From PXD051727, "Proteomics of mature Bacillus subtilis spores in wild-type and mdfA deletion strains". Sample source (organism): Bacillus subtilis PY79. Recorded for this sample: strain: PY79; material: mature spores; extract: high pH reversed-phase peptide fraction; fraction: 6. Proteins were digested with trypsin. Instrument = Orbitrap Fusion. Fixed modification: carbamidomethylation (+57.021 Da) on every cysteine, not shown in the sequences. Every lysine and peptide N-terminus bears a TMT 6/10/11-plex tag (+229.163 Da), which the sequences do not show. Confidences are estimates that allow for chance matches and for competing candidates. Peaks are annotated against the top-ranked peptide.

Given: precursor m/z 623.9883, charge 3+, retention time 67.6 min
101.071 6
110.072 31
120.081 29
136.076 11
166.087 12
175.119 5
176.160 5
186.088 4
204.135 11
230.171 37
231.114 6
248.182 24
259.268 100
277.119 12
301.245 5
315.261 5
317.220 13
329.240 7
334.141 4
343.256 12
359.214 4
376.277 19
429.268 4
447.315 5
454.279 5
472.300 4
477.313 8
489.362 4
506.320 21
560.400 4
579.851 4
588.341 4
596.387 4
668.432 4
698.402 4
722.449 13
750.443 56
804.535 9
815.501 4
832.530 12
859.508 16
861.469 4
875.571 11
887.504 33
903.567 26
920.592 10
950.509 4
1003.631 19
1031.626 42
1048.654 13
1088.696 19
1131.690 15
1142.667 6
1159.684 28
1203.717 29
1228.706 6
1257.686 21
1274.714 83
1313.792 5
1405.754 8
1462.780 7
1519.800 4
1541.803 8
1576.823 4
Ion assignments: 166.09 y1 +F; 832.53 b5; 903.57 b6 +A; 1274.71 b9 +EQN; 1405.75 b10 +M; 1462.78 b11 +G; 1519.80 b12 +G; 1576.82 b13 +G; 277.12 y2-NH3; 334.14 y3-NH3; 668.43 b4-NH3; 815.50 b5-NH3; 1142.67 b8-H2O; 1257.69 b9-NH3; 804.54 a5; 875.57 a6; 101.07 imm Q; 120.08 imm F; 230.17 tag ion
Best match: RLVSFAEQNMGGGQF, probability 0.98
Mods: only the fixed ones
Elemental formula: C79[13C]4H129N22[15N]O24S
Calculated monoisotopic mass: 1868.9406 Da
Intensity explained: 32%
Backbone bonds with an ion: 8 of 14
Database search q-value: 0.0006
Protein match: Alpha type acid-soluble spore protein SspA (sspA, A0A0D1LBP7)
Protein positions: 55-69
Neutral mass: 1868.943 Da
Residues the ladder does not order: R1-F5, E7-N9